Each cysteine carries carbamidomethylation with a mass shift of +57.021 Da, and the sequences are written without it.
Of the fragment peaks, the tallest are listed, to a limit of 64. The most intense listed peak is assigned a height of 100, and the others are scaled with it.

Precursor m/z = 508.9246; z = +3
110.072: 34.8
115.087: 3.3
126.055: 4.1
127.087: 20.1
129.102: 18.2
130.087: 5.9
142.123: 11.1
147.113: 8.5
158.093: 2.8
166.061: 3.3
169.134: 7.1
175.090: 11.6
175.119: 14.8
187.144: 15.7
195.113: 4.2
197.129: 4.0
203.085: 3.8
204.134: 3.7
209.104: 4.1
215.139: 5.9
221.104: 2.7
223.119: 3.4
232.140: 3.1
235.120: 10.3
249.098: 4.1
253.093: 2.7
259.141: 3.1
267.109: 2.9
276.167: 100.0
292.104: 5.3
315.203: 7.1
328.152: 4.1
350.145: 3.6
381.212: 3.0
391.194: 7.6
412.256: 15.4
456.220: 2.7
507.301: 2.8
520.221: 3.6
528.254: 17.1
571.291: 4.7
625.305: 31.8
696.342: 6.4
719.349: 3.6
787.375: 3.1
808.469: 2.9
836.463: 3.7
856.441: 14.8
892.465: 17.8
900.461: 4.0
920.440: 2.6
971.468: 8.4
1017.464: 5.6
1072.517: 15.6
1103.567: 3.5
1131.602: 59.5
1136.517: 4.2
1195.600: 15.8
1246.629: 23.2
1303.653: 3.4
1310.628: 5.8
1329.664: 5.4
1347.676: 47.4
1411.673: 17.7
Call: ITDM[Oxidation]RPVAPHDTR [99%]
PTMs: oxidation on M4; Molecular formula: C63H105N21O21S; Precursor mass error: +0.3 ppm; Share of listed intensity explained: 65%; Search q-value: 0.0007; Precursor neutral mass: 1523.752 Da
Peak annotations: 110.072 [Imm-H], 158.093 [y1-NH3], 175.119 [y1], 187.144 [a2], 197.129 [b2-H2O], 215.139 [b2], 235.120 [PH internal], 253.093 [HD internal], 259.141 [y2-NH3], 276.167 [y2], 350.145 [PHD internal], 391.194 [y3], 520.221 [TDM[Oxidation]R internal], 528.254 [y4], 625.305 [y5], 696.342 [y6], 836.463 [b8-CH4SO], 892.465 [y8], 900.461 [b8], 1131.602 [y10-CH4SO], 1195.600 [y10], 1246.629 [y11-CH4SO], 1310.628 [y11], 1347.676 [y12-CH4SO], 1411.673 [y12]

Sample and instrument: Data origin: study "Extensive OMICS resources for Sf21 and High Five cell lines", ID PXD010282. Species listed for the study: Spodoptera frugiperda and Trichoplusia ni. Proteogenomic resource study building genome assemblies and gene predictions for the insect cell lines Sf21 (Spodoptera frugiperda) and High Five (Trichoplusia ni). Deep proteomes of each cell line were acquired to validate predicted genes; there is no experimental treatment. Conditions of this sample: strain: Sf21; material: cells; extract: tryptic peptides, high pH reversed-phase prefractionated; method: MaxQuant Andromeda peak list, HCD FTMS. The proteins were cleaved with trypsin. Note that fragments of known charge are reported as if singly charged.